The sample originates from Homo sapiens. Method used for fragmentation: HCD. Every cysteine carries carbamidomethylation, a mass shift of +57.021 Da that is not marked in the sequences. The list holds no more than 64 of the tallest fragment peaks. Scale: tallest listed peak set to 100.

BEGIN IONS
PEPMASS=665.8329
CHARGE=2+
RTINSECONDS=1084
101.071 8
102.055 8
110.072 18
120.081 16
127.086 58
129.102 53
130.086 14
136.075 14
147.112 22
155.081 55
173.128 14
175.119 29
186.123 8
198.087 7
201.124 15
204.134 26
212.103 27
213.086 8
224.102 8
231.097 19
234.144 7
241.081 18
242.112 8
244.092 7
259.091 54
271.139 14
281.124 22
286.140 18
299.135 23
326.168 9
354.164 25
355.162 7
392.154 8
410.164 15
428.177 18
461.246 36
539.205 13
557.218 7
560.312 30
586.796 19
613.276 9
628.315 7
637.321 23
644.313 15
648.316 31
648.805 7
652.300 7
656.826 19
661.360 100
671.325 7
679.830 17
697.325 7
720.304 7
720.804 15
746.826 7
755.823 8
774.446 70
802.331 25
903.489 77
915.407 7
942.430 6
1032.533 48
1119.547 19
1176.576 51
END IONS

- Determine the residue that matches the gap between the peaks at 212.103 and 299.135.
  It works out to 87.032, which fits serine (S) (residue mass 87.032).

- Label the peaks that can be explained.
  102.055  imm(E)
127.086  a2
155.081  b2
173.128  internal TV-28
175.119  y1
201.124  internal TV
212.103  b3
224.102  internal PGS-18
231.097  internal EE-28
241.081  internal EE-18
242.112  internal PGS
259.091  internal EE
271.139  a4
281.124  b4-18
299.135  b4
410.164  b5-18
428.177  b5
461.246  y4
539.205  b6-18
557.218  b6
560.312  y5
628.315  y12-18^2
637.321  y12^2
656.826  p-18^2
661.360  y6
774.446  y7
903.489  y8
1032.533  y9
1176.576  y11

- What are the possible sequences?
  GPGSEELTVTNAR (almost certain)

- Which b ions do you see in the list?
  b2, b3, b4, b5 and b6.

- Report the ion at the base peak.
  The m/z 661.360 peak is y6, meaning the last 6 residues (TVTNAR), charge 1+.

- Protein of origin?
  Kinesin-like protein KIFC1 (KIFC1, Q9BW19), residues 491 to 503.